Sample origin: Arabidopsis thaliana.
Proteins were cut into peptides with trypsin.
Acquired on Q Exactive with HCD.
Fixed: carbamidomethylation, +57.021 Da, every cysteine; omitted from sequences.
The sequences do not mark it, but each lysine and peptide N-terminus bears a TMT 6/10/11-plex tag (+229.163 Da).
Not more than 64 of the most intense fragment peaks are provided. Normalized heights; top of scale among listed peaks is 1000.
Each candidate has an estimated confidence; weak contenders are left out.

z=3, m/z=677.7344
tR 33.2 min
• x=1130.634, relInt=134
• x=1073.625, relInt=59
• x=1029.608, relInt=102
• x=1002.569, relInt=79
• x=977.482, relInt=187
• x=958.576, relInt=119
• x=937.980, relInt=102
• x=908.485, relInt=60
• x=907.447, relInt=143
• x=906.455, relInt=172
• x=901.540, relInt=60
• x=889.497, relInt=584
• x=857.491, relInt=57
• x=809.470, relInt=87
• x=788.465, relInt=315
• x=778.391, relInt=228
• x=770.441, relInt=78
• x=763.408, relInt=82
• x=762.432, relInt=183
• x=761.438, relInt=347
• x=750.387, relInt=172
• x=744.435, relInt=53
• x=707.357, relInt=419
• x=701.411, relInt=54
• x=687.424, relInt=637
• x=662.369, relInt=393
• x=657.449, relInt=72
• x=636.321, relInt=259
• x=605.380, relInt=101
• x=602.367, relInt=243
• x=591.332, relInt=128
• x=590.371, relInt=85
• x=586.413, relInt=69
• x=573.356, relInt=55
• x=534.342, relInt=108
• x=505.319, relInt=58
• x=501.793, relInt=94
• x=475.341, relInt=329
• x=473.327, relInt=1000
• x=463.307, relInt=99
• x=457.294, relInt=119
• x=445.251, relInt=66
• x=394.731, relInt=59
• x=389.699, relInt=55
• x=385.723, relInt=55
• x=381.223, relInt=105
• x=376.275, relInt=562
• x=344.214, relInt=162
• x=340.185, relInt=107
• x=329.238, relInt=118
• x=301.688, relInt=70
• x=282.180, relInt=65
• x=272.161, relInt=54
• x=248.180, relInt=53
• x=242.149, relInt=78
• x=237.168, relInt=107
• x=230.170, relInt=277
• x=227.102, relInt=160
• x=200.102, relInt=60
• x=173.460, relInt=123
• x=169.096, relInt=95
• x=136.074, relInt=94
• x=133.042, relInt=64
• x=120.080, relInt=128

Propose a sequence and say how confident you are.
* VFDAVQIAGITPDVK	secure, 99%

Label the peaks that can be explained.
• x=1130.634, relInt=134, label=b9
• x=1073.625, relInt=59, label=b8
• x=1029.608, relInt=102, label=y8
• x=1002.569, relInt=79, label=b7
• x=977.482, relInt=187, label=?
• x=958.576, relInt=119, label=y7
• x=937.980, relInt=102, label=?
• x=908.485, relInt=60, label=?
• x=907.447, relInt=143, label=?
• x=906.455, relInt=172, label=?
• x=901.540, relInt=60, label=y6
• x=889.497, relInt=584, label=b6
• x=857.491, relInt=57, label=?
• x=809.470, relInt=87, label=?
• x=788.465, relInt=315, label=y5
• x=778.391, relInt=228, label=?
• x=770.441, relInt=78, label=?
• x=763.408, relInt=82, label=?
• x=762.432, relInt=183, label=?
• x=761.438, relInt=347, label=b5
• x=750.387, relInt=172, label=?
• x=744.435, relInt=53, label=?
• x=707.357, relInt=419, label=?
• x=701.411, relInt=54, label=?
• x=687.424, relInt=637, label=y4
• x=662.369, relInt=393, label=b4
• x=657.449, relInt=72, label=?
• x=636.321, relInt=259, label=?
• x=605.380, relInt=101, label=?
• x=602.367, relInt=243, label=?
• x=591.332, relInt=128, label=b3
• x=590.371, relInt=85, label=y3
• x=586.413, relInt=69, label=?
• x=573.356, relInt=55, label=?
• x=534.342, relInt=108, label=?
• x=505.319, relInt=58, label=?
• x=501.793, relInt=94, label=?
• x=475.341, relInt=329, label=y2
• x=473.327, relInt=1000, label=?
• x=463.307, relInt=99, label=?
• x=457.294, relInt=119, label=?
• x=445.251, relInt=66, label=?
• x=394.731, relInt=59, label=?
• x=389.699, relInt=55, label=?
• x=385.723, relInt=55, label=?
• x=381.223, relInt=105, label=?
• x=376.275, relInt=562, label=y1
• x=344.214, relInt=162, label=y4^2
• x=340.185, relInt=107, label=?
• x=329.238, relInt=118, label=b1
• x=301.688, relInt=70, label=?
• x=282.180, relInt=65, label=?
• x=272.161, relInt=54, label=internal GIT
• x=248.180, relInt=53, label=?
• x=242.149, relInt=78, label=internal QI
• x=237.168, relInt=107, label=?
• x=230.170, relInt=277, label=cleaved tag
• x=227.102, relInt=160, label=?
• x=200.102, relInt=60, label=?
• x=173.460, relInt=123, label=?
• x=169.096, relInt=95, label=?
• x=136.074, relInt=94, label=?
• x=133.042, relInt=64, label=?
• x=120.080, relInt=128, label=Imm-F

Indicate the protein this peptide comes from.
Pentatricopeptide repeat-containing protein At1g01970 (At1g01970, Q9LPC4), residues 292 to 306; number of other genes with the same peptide: 1.